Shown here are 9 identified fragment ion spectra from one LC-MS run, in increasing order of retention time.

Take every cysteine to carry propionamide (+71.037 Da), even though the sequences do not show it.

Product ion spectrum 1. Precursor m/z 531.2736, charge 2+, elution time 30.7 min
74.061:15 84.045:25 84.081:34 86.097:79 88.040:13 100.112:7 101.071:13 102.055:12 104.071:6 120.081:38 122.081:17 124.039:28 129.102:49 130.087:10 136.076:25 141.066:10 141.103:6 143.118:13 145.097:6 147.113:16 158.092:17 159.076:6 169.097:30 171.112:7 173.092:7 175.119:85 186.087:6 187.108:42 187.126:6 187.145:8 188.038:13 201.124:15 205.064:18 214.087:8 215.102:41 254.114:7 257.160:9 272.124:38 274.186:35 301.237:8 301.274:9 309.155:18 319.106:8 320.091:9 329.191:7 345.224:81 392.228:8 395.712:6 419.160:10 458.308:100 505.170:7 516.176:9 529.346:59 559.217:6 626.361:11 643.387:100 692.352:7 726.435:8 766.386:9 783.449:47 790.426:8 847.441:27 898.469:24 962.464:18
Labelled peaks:
175.119 → y1 +R
274.186 → y2 +V
345.224 → y3 +A
458.308 → y4 +L
529.346 → y5 +A
643.387 → y6 +N
790.426 → y7 +M(ox)
395.712 → y7++
847.441 → y8 +G
962.464 → y9 +D
215.102 → b2 +VD
272.124 → b3 +G
419.160 → b4 +M(ox)
158.092 → y1-NH3
257.160 → y2-NH3
626.361 → y6-NH3
783.449 → y8-CH4SO
898.469 → y9-CH4SO
254.114 → b3-H2O
516.176 → b5-NH3
187.108 → a2
143.118 → internal AV-CO
171.112 → internal AV
186.087 → internal NA
205.064 → internal GM(ox)
319.106 → internal GM(ox)N
320.091 → internal DGM(ox)
86.097 → L/I immonium
88.040 → D immonium
Leading candidate: VDGM(ox)NALAVR (99%)
Modified residues: oxidation on M4
Order not fixed by the main ion series: none

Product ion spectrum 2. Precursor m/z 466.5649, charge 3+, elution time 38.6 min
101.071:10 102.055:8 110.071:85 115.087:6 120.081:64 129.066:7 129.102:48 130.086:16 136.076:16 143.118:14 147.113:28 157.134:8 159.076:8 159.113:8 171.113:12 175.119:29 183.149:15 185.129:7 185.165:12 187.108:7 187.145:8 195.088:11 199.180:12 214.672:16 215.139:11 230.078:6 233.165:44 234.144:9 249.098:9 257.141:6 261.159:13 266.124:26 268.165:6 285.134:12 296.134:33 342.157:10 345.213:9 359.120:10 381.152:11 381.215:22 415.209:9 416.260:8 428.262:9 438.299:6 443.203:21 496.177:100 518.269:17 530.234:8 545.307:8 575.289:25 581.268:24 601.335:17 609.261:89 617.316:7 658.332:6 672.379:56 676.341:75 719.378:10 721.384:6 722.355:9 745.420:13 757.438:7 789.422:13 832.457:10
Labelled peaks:
147.113 → y1 +K
234.144 → y2 +S
381.215 → y3 +F
518.269 → y4 +H
575.289 → y5 +G
676.341 → y6 +T
789.422 → y7 +I
266.124 → b2 +HQ
381.152 → b3 +D
496.177 → b4 +D
609.261 → b5 +I
129.102 → y1-H2O
130.086 → y1-NH3
658.332 → y6-H2O
249.098 → b2-NH3
581.268 → a5
159.076 → internal TG
187.145 → internal IT-CO
195.088 → internal GH
215.139 → internal IT
257.141 → internal HF-CO
285.134 → internal HF
296.134 → internal TGH
342.157 → internal GHF
359.120 → internal QDD
443.203 → internal TGHF
101.071 → Q immonium
110.071 → H immonium
120.081 → F immonium
Leading candidate: HQDDIITGHFSK (99%)
Modified residues: none
Order not fixed by the main ion series: H1-Q2

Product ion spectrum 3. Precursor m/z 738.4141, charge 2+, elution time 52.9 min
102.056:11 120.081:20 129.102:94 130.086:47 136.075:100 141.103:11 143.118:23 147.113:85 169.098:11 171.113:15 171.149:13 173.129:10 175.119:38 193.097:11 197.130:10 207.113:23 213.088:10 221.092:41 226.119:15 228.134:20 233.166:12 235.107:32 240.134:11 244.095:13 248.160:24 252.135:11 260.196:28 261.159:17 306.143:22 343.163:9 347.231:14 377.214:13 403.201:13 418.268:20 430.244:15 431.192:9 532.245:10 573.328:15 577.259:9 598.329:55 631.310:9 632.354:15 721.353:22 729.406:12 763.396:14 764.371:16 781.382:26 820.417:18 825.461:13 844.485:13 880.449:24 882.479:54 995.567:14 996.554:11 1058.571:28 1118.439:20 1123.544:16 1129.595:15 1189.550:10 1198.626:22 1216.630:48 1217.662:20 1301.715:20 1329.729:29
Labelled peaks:
147.113 → y1 +K
260.196 → y2 +I
347.231 → y3 +S
418.268 → y4 +A
844.485 → y8
235.107 → b2 +YA
306.143 → b3 +A
632.354 → b6 +VAR
729.406 → b7 +P
1058.571 → b10 +SIE
1129.595 → b11 +A
1216.630 → b12 +S
1329.729 → b13 +I
129.102 → y1-H2O
130.086 → y1-NH3
1198.626 → b12-H2O
207.113 → a2
102.056 → E immonium
136.075 → Y immonium
Leading candidate: YAAVARPSIEASIK (99%)
Modified residues: none
Order not fixed by the main ion series: Y1-A2, V4-R6, S8-E10

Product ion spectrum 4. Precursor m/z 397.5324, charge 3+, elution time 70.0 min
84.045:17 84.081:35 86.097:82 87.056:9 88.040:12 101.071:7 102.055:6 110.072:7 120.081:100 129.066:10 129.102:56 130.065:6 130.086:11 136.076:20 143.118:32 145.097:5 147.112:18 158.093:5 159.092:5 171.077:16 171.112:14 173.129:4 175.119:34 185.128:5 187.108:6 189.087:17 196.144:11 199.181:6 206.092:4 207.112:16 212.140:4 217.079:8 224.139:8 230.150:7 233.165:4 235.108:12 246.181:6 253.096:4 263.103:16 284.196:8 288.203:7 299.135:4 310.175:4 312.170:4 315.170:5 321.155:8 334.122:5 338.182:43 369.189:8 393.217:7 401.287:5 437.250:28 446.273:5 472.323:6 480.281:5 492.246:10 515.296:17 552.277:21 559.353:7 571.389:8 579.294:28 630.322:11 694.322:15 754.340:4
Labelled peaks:
175.119 → y1 +R
338.182 → y2 +Y
437.250 → y3 +V
552.277 → y4 +D
230.150 → b2 +TK
492.246 → b4 +FD
754.340 → b6 +FD
158.093 → y1-NH3
321.155 → y2-NH3
212.140 → b2-H2O
84.081 → K-NH3 immonium
88.040 → D immonium
120.081 → F immonium
136.076 → Y immonium
Leading candidate: TKFDFDVYR (98%)
Modified residues: none
Order not fixed by the main ion series: T1-K2, F3-D4

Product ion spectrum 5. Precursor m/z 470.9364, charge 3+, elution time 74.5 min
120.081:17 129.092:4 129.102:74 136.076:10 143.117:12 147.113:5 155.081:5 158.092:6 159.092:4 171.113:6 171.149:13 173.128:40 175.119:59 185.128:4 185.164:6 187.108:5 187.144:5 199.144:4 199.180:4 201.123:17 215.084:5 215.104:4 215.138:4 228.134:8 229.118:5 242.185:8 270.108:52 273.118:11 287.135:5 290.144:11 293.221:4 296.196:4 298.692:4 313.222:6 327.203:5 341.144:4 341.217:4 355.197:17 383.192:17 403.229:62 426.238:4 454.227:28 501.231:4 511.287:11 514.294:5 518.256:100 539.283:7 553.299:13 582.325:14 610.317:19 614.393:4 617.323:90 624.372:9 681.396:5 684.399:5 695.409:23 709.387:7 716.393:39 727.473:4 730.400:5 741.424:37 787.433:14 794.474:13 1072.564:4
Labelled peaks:
175.119 → y1 +R
290.144 → y2 +D
403.229 → y3 +I
518.256 → y4 +D
617.323 → y5 +V
716.393 → y6 +V
787.433 → y7 +A
1072.564 → y10 +GDI
242.185 → b2 +IK
511.287 → b5 +PGD
624.372 → b6 +I
695.409 → b7 +A
794.474 → b8 +V
158.092 → y1-NH3
273.118 → y2-NH3
501.231 → y4-NH3
143.117 → internal AV-CO
155.081 → internal PG
171.113 → internal AV
171.149 → internal VV-CO
185.128 → internal IA
187.108 → internal VD-CO
199.144 → internal VV
201.123 → internal DI-CO
215.104 → internal VD
229.118 → internal DI
270.108 → internal PGD
383.192 → internal PGDI
454.227 → internal PGDIA
553.299 → internal PGDIAV
Leading candidate: IKPGDIAVVDIDR (99%)
Modified residues: none
Order not fixed by the main ion series: I1-K2, G4-D5

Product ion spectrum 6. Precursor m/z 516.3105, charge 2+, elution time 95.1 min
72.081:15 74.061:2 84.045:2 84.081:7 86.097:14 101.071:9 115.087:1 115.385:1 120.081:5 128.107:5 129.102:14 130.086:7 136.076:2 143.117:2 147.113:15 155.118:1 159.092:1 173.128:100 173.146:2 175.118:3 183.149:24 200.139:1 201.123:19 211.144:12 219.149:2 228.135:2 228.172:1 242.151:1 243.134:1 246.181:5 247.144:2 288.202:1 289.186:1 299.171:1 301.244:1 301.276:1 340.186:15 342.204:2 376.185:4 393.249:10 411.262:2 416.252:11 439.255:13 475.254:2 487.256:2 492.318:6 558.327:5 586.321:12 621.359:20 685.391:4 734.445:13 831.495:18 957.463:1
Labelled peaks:
147.113 → y1 +K
246.181 → y2 +V
393.249 → y3 +F
492.318 → y4 +V
621.359 → y5 +E
734.445 → y6 +L
831.495 → y7 +P
416.252 → y7++
201.123 → b2 +TV
411.262 → b4 +PL
129.102 → y1-H2O
130.086 → y1-NH3
228.172 → y2-H2O
74.061 → a1
173.128 → a2
183.149 → internal PL-CO
211.144 → internal PL
219.149 → internal VF-CO
243.134 → internal LE
247.144 → internal VF
340.186 → internal PLE
342.204 → internal LEV
376.185 → internal EVF
439.255 → internal VPLE
475.254 → internal EVFV
586.321 → internal PLEVF
685.391 → internal PLEVFV
72.081 → V immonium
84.045 → E-H2O immonium
84.081 → K-NH3 immonium
86.097 → L/I immonium
120.081 → F immonium
Leading candidate: TVPLEVFVK (99%)
Modified residues: none
Order not fixed by the main ion series: T1-V2

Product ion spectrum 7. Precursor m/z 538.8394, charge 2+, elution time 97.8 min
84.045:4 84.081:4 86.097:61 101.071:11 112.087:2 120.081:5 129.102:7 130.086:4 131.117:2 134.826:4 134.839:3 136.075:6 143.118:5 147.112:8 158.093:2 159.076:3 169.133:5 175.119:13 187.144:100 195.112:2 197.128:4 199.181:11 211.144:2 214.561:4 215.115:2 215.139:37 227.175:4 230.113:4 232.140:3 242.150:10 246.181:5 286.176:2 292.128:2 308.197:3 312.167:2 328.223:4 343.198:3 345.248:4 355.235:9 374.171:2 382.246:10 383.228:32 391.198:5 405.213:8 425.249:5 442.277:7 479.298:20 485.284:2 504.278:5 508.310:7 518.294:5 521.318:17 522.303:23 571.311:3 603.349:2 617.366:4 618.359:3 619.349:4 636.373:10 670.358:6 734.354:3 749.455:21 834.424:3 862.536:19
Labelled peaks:
147.112 → y1 +K
246.181 → y2 +V
345.248 → y3 +V
508.310 → y4 +Y
636.373 → y5 +Q
749.455 → y6 +I
862.536 → y7 +I
215.139 → b2 +TL
328.223 → b3 +I
129.102 → y1-H2O
130.086 → y1-NH3
619.349 → y5-NH3
197.128 → b2-H2O
187.144 → a2
199.181 → internal LI-CO
227.175 → internal LI
242.150 → internal IQ
292.128 → internal QY
355.235 → internal IIQ
391.198 → internal QYV
405.213 → internal IQY
504.278 → internal IQYV
518.294 → internal IIQY
84.045 → Q-NH3 immonium
84.081 → K-NH3 immonium
86.097 → L/I immonium
101.071 → Q immonium
136.075 → Y immonium
Leading candidate: TLIIQYVVK (99%)
Modified residues: none
Order not fixed by the main ion series: T1-L2

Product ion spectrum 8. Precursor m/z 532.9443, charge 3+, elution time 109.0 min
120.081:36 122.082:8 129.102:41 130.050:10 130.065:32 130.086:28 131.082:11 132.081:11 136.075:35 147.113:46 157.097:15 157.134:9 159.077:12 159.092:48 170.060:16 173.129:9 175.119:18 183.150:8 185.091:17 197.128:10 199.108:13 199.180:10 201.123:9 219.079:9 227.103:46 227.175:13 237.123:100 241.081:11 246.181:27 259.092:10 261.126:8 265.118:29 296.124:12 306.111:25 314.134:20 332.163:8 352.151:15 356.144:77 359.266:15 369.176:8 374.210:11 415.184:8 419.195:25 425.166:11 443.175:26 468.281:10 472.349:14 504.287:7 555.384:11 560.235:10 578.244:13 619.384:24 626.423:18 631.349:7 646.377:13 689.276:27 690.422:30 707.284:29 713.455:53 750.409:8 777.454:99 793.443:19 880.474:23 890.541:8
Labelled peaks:
147.113 → y1 +K
246.181 → y2 +V
359.266 → y3 +L
472.349 → y4 +I
619.384 → y5 +M(ox)
690.422 → y6 +A
777.454 → y7 +S
890.541 → y8 +I
265.118 → b2 +TY
352.151 → b3 +S
578.244 → b5 +PE
707.284 → b6 +E
129.102 → y1-H2O
130.086 → y1-NH3
555.384 → y5-CH4SO
626.423 → y6-CH4SO
713.455 → y7-CH4SO
560.235 → b5-H2O
689.276 → b6-H2O
237.123 → a2
296.124 → internal SPE-H2O
306.111 → internal SAM(ox)
314.134 → internal SPE
332.163 → internal AM(ox)I
356.144 → internal PEE
374.210 → internal M(ox)IL
419.195 → internal ISAM(ox)
443.175 → internal SPEE
136.075 → Y immonium
Leading candidate: TYSPEEISAM(ox)ILVK (99%)
Modified residues: oxidation on M10
Order not fixed by the main ion series: T1-Y2, P4-E5

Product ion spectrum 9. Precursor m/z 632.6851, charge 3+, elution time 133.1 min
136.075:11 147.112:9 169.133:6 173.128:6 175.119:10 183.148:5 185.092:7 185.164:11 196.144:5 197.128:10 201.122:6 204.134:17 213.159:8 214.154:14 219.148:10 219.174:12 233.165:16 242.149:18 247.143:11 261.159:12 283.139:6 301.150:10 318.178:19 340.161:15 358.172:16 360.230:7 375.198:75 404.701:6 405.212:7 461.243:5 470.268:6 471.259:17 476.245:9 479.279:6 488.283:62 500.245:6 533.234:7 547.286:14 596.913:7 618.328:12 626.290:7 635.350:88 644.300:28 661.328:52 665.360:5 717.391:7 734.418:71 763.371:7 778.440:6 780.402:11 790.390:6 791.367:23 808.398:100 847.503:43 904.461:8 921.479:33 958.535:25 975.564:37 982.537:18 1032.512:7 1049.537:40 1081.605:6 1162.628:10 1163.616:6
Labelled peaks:
147.112 → y1 +K
204.134 → y2 +G
318.178 → y3 +N
375.198 → y4 +G
488.283 → y5 +L
635.350 → y6 +F
734.418 → y7 +V
847.503 → y8 +I
975.564 → y9 +Q
405.212 → b3 +KFE
476.245 → b4 +A
547.286 → b5 +A
661.328 → b6 +N
808.398 → b7 +F
404.701 → b7++
921.479 → b8 +I
461.243 → b8++
1049.537 → b9 +Q
1162.628 → b10 +I
301.150 → y3-NH3
358.172 → y4-NH3
471.259 → y5-NH3
618.328 → y6-NH3
717.391 → y7-NH3
958.535 → y9-NH3
644.300 → b6-NH3
790.390 → b7-H2O
791.367 → b7-NH3
904.461 → b8-NH3
1032.512 → b9-NH3
780.402 → a7
185.164 → internal IV-CO
213.159 → internal IV
214.154 → internal IQ-CO
219.148 → internal VF-CO
233.165 → internal FI-CO
242.149 → internal IQ
247.143 → internal VF
261.159 → internal FI
360.230 → internal IVF
Leading candidate: KFEAANFIQIVFLGNGK (99%)
Modified residues: none
Order not fixed by the main ion series: K1-E3

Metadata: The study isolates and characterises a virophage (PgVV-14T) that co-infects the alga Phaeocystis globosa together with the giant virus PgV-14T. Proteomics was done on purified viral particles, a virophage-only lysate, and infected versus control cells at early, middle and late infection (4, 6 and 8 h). Viral lysates: SDS lysis, SDS-PAGE and in-gel trypsin digestion, 60 min gradient. Cells: SDS lysis, bead beating and sonication, S-Trap in-solution trypsin digestion, 120 min gradient. Nano-LC-MS/MS on Q Exactive Plus or HF, positive mode, data-dependent HCD. Recorded for this sample: method: Q Exactive HF. The digesting enzyme was trypsin. Dissociation method: HCD.